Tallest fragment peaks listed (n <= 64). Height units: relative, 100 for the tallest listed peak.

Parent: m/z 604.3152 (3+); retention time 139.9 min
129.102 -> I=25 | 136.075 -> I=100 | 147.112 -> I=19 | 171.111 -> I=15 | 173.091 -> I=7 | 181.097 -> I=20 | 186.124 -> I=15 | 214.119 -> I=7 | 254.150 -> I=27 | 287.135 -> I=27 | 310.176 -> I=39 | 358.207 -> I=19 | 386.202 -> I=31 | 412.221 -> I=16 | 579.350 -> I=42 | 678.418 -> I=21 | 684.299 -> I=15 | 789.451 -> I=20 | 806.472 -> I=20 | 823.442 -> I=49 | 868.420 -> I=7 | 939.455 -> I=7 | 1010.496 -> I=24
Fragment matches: 147.112 is y1 | 310.176 is y2 | 579.350 is y5 | 678.418 is y6 | 806.472 is y7 | 173.091 is b2 | 287.135 is b3 | 386.202 is b4 | 129.102 is y1-H2O | 789.451 is y7-NH3 | 358.207 is a4 | 171.111 is int. GL | 186.124 is int. NV-CO | 214.119 is int. NV | 136.075 is imm. Y
Sequence: ATNVVDNYQQVGLVYK
Assignment confidence: secure, 99%
PTMs: none
Elemental formula: C81H127N21O26
Monoisotopic mass: 1809.9261 Da
Precursor mass error: -1.3 ppm
Backbone bonds with an ion: 8 of 15
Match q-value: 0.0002
Protein's organism: Pseudomonas putida
Neutral mass: 1809.924 Da
Order not fixed by the main ion series: A1-T2, V5-Q9, G12-V14

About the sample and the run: Taxon: Pseudomonas putida KT2440. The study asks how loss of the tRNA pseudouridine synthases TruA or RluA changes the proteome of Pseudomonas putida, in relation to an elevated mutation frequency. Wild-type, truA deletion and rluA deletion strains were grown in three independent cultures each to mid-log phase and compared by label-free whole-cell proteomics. Sample details: strain: PaW85 (KT2440 isogenic); material: whole cells; genotype: truA deletion; medium: M9 glucose + casamino acids; time: mid-log phase. Peptides were generated by digestion with trypsin. Run on LTQ Orbitrap XL.